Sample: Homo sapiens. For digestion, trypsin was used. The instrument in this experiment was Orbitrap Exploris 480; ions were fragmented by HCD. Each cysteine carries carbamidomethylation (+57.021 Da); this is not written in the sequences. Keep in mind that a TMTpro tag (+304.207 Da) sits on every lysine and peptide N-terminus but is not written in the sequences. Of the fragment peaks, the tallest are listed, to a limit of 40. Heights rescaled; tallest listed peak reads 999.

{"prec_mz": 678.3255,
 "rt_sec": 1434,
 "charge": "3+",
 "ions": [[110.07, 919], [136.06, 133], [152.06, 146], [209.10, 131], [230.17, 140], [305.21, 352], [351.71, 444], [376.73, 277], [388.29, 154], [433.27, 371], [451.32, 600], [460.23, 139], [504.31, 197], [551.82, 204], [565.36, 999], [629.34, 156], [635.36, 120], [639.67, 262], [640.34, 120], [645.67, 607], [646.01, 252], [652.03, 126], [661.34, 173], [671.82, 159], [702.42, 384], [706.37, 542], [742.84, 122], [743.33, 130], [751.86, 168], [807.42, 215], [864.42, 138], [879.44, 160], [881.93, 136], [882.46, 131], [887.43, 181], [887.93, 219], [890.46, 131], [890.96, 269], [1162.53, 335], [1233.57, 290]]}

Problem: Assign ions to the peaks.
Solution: 451.32 is y1; 565.36 is y2; 702.42 is y3; 351.71 is y3++; 433.27 is b1; 504.31 is b2; 706.37 is b4; 807.42 is b5; 751.86 is y12-H3PO4++; 1162.53 is b9-H3PO4; 1233.57 is b10-H3PO4; 742.84 is b12-H3PO4++; 645.67 is precursor-H3PO4+++; 209.10 is int. AH; 110.07 is immonium H; 305.21 is cleaved tag

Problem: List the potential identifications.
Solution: QASDTGS[+79.9663]NDAHNK - 0.95